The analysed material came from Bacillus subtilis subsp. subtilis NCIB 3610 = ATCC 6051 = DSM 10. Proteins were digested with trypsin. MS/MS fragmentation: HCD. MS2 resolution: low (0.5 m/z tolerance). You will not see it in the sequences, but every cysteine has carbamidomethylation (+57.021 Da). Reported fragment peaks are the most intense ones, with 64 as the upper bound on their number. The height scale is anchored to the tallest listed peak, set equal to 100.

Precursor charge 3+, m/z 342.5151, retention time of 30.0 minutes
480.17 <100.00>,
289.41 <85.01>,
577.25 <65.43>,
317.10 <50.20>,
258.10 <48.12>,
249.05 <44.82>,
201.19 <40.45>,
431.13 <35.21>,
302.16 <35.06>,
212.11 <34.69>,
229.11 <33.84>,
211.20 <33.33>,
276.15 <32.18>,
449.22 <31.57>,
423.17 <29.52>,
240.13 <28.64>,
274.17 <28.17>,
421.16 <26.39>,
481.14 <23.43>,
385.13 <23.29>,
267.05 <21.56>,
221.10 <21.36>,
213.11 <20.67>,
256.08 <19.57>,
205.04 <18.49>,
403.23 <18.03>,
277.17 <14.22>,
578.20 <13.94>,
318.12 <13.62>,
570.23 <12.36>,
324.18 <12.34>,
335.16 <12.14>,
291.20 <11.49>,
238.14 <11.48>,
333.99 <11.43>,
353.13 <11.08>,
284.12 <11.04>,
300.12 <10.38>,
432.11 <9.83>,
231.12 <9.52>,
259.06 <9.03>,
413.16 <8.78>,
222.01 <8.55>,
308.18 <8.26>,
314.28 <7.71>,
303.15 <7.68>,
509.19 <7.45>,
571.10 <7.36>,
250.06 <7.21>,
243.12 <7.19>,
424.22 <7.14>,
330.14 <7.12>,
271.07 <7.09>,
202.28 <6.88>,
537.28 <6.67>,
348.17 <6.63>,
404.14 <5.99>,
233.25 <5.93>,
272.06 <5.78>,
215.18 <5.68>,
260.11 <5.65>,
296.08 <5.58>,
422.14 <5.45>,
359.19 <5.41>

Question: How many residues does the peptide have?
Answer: Length: 9 residues.

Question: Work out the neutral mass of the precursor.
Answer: Taking the proton mass 1.00728 off the m/z and then multiplying by 3 gives 1024.523 Da.

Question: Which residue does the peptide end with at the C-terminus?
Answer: Lysine (K)

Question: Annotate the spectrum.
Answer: 276.15 y2 +EK, 423.17 y3 +F, 212.11 y3^2, 480.17 y4 +G, 577.25 y5 +P, 289.41 y5^2, 249.05 b2 +FT, 449.22 b4 +SI, 302.16 b6^2 +PG, 231.12 b2-H2O, 221.10 a2, 424.22 y3 M+1, 481.14 y4 M+1, 578.20 y5 M+1

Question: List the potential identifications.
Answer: FTSIPGFEK (confidence 0.99)

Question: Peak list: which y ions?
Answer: y2, y3, y4 and y5.

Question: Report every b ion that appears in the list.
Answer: b2, b4 and b6.